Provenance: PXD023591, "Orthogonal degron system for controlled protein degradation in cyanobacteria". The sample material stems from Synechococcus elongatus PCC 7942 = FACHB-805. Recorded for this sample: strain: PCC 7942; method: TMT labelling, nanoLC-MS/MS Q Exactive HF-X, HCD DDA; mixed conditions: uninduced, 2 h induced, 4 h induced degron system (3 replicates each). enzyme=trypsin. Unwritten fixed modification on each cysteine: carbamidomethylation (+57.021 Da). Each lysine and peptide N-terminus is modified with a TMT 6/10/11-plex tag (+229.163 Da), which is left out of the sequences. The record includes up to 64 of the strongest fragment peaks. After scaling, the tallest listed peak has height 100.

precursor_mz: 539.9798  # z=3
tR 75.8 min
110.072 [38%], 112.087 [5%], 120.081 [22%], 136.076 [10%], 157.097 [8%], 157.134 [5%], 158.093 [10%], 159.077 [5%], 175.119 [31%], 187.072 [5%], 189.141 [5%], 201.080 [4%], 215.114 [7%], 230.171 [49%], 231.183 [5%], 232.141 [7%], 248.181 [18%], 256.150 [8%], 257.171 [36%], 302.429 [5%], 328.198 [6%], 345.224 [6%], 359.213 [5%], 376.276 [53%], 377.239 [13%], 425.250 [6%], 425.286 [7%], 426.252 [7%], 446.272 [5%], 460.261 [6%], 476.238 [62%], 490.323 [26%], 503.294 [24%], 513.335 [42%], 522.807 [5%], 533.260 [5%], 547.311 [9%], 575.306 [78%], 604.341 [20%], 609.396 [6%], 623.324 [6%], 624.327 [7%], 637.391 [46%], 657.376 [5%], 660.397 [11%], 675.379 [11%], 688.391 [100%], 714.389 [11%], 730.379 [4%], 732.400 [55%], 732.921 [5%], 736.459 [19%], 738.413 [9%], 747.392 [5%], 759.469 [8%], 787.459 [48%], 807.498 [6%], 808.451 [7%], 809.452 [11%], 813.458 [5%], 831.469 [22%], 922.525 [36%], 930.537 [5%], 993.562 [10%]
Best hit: MDVLVVGATGTLGR 99%
PTMs: only the fixed ones; Theoretical neutral mass: 1616.9123 Da; Bond coverage: 12 of 13; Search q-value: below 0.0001
Peak labels:
110.072 [38%] ?, 112.087 [5%] immonium R-NH3, 120.081 [22%] ?, 136.076 [10%] ?, 157.097 [8%] int. VG, 157.134 [5%] ?, 158.093 [10%] y1-NH3, 159.077 [5%] int. TG, 175.119 [31%] y1, 187.072 [5%] ?, 189.141 [5%] ?, 201.080 [4%] ?, 215.114 [7%] y2-NH3, 230.171 [49%] intact tag, 231.183 [5%] ?, 232.141 [7%] y2, 248.181 [18%] ?, 256.150 [8%] ?, 257.171 [36%] ?, 302.429 [5%] ?, 328.198 [6%] y3-NH3, 345.224 [6%] y3, 359.213 [5%] ?, 376.276 [53%] ?, 377.239 [13%] ?, 425.250 [6%] ?, 425.286 [7%] ?, 426.252 [7%] ?, 446.272 [5%] y4, 460.261 [6%] ?, 476.238 [62%] b2, 490.323 [26%] ?, 503.294 [24%] y5, 513.335 [42%] ?, 522.807 [5%] ?, 533.260 [5%] ?, 547.311 [9%] a3, 575.306 [78%] b3, 604.341 [20%] y6, 609.396 [6%] ?, 623.324 [6%] ?, 624.327 [7%] ?, 637.391 [46%] ?, 657.376 [5%] ?, 660.397 [11%] a4, 675.379 [11%] y7, 688.391 [100%] b4, 714.389 [11%] y8-H2O, 730.379 [4%] ?, 732.400 [55%] y8, 732.921 [5%] ?, 736.459 [19%] ?, 738.413 [9%] ?, 747.392 [5%] ?, 759.469 [8%] a5, 787.459 [48%] b5, 807.498 [6%] ?, 808.451 [7%] ?, 809.452 [11%] ?, 813.458 [5%] y9-H2O, 831.469 [22%] y9, 922.525 [36%] ?, 930.537 [5%] y10, 993.562 [10%] ?
Further peaks fit a co-eluting peptide: FLFVADAIHK [z=3] - y1 376.276, b2 490.323, y2 513.335, b3 637.391, b4 736.459, b5 807.498, b6 922.525, b7 993.562